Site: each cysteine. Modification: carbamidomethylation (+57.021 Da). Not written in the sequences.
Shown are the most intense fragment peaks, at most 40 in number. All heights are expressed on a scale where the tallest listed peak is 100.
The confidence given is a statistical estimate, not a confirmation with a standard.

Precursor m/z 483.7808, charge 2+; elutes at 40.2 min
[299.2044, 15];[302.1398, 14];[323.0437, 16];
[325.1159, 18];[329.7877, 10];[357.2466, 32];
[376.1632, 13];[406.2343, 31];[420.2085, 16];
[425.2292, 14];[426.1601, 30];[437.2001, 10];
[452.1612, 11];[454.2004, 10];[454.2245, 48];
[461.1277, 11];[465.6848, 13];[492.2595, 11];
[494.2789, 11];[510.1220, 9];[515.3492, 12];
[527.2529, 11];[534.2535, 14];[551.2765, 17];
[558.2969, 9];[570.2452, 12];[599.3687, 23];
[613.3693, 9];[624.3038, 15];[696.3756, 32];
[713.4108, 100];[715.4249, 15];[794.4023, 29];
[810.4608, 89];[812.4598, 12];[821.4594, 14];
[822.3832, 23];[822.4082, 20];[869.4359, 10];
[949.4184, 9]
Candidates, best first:
#1 GVPNLEPIK, 95%
Elemental formula: C44H75N11O13
Explained intensity: 30%
Backbone bonds with an ion: 4 of 8
Source protein: GAGE domain-containing protein (LOC100848555, A0A3Q1MN52)
Protein positions: 91-99
Protein's organism: Bos taurus
Observed mass: 965.547 Da
Residues whose order the peaks leave open: G1-V2, L5-E6, P7-K9
Ion assignments:
[299.2044, 15] [?];[302.1398, 14] [?];[323.0437, 16] [?];
[325.1159, 18] [?];[329.7877, 10] [?];[357.2466, 32] [y3];
[376.1632, 13] [?];[406.2343, 31] [?];[420.2085, 16] [?];
[425.2292, 14] [?];[426.1601, 30] [?];[437.2001, 10] [?];
[452.1612, 11] [?];[454.2004, 10] [?];[454.2245, 48] [?];
[461.1277, 11] [?];[465.6848, 13] [?];[492.2595, 11] [?];
[494.2789, 11] [?];[510.1220, 9] [?];[515.3492, 12] [?];
[527.2529, 11] [?];[534.2535, 14] [?];[551.2765, 17] [?];
[558.2969, 9] [?];[570.2452, 12] [?];[599.3687, 23] [y5];
[613.3693, 9] [?];[624.3038, 15] [?];[696.3756, 32] [?];
[713.4108, 100] [y6];[715.4249, 15] [?];[794.4023, 29] [?];
[810.4608, 89] [y7];[812.4598, 12] [?];[821.4594, 14] [?];
[822.3832, 23] [?];[822.4082, 20] [?];[869.4359, 10] [?];
[949.4184, 9] [?]

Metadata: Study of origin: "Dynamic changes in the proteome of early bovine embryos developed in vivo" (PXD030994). Origin (species): Bos taurus. Protein digestion was performed with trypsin. The instrument in this experiment was timsTOF Pro.